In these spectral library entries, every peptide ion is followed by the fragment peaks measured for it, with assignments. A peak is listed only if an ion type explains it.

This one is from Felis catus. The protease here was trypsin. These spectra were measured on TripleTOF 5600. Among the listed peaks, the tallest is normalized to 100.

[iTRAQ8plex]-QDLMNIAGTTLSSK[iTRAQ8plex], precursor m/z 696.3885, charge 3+
```text
#1 Mz 305.211 Int 27 [cleaved tag]
#2 Mz 433.265 Int 20 [b1]
#3 Mz 451.316 Int 52 [y1]
#4 Mz 538.347 Int 27 [y2]
#5 Mz 548.289 Int 52 [b2]
#6 Mz 625.383 Int 47 [y3]
#7 Mz 661.381 Int 55 [b3]
#8 Mz 792.420 Int 48 [b4]
#9 Mz 878.470 Int 7 [a5]
#10 Mz 906.466 Int 100 [b5]
#11 Mz 1019.539 Int 10 [b6]
#12 Mz 1090.603 Int 8 [b7]
```
ID confidence: 99%

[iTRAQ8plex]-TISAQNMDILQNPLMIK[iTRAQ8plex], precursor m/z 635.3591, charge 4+
```text
#1 Mz 104.053 Int 7 [imm. M]
#2 Mz 305.209 Int 14 [cleaved tag]
#3 Mz 360.157 Int 4 [MDI internal]
#4 Mz 361.117 Int 7 [NMD internal]
#5 Mz 406.258 Int 35 [b1]
#6 Mz 451.318 Int 100 [y1]
#7 Mz 491.339 Int 6 [a2]
#8 Mz 501.333 Int 9 [b2-H2O]
#9 Mz 519.340 Int 41 [b2]
#10 Mz 564.394 Int 38 [y2]
#11 Mz 578.374 Int 5 [a3]
#12 Mz 588.365 Int 6 [b3-H2O]
#13 Mz 606.375 Int 28 [b3]
#14 Mz 659.405 Int 6 [b4-H2O]
#15 Mz 677.407 Int 17 [b4]
#16 Mz 678.425 Int 5 [y3-NH3]
#17 Mz 695.437 Int 37 [y3]
#18 Mz 805.467 Int 23 [b5]
#19 Mz 905.564 Int 8 [y5]
#20 Mz 919.517 Int 18 [b6]
#21 Mz 1019.628 Int 5 [y6]
#22 Mz 1147.558 Int 5 [b8-H2O]
#23 Mz 1148.546 Int 5 [b8-NH3]
#24 Mz 1165.594 Int 16 [b8]
```
ID confidence: 99%

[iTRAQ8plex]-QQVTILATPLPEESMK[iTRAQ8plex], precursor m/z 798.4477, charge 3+
```text
#1 Mz 305.216 Int 23 [cleaved tag]
#2 Mz 312.194 Int 8 [TPL internal]
#3 Mz 433.272 Int 65 [b1]
#4 Mz 443.175 Int 13 [PEES internal]
#5 Mz 451.324 Int 56 [y1]
#6 Mz 561.330 Int 47 [b2]
#7 Mz 582.350 Int 14 [y2]
#8 Mz 632.399 Int 9 [a3]
#9 Mz 660.407 Int 28 [b3]
#10 Mz 669.400 Int 22 [y3]
#11 Mz 743.434 Int 62 [b4-H2O]
#12 Mz 744.421 Int 12 [b4-NH3]
#13 Mz 761.443 Int 15 [b4]
#14 Mz 856.521 Int 23 [b5-H2O]
#15 Mz 874.519 Int 100 [b5]
#16 Mz 927.466 Int 11 [y5]
#17 Mz 987.625 Int 25 [b6]
#18 Mz 1006.511 Int 10 [y6-H2O]
#19 Mz 1024.525 Int 59 [y6]
#20 Mz 1058.638 Int 21 [b7]
#21 Mz 1141.700 Int 14 [b8-H2O]
#22 Mz 1142.681 Int 10 [b8-NH3]
#23 Mz 1234.672 Int 8 [y8]
#24 Mz 1369.841 Int 7 [b10]
```
ID confidence: 90%

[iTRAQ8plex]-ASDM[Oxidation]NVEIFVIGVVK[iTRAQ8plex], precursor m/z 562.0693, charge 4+
```text
#1 Mz 305.211 Int 18 [cleaved tag]
#2 Mz 376.243 Int 23 [b1]
#3 Mz 451.319 Int 100 [y1]
#4 Mz 463.278 Int 10 [b2]
#5 Mz 550.387 Int 5 [y2]
#6 Mz 578.298 Int 34 [b3]
#7 Mz 649.461 Int 4 [y3]
#8 Mz 706.478 Int 19 [y4]
#9 Mz 725.350 Int 12 [b4]
#10 Mz 775.385 Int 5 [b5-CH4SO]
#11 Mz 839.387 Int 4 [b5]
#12 Mz 874.451 Int 4 [b6-CH4SO]
#13 Mz 910.461 Int 11 [a6]
#14 Mz 921.434 Int 4 [b6-NH3]
#15 Mz 938.454 Int 19 [b6]
#16 Mz 1003.500 Int 8 [b7-CH4SO]
#17 Mz 1050.472 Int 7 [b7-NH3]
#18 Mz 1067.497 Int 19 [b7]
#19 Mz 1162.562 Int 4 [b8-H2O]
#20 Mz 1180.580 Int 5 [b8]
```
ID confidence: 99%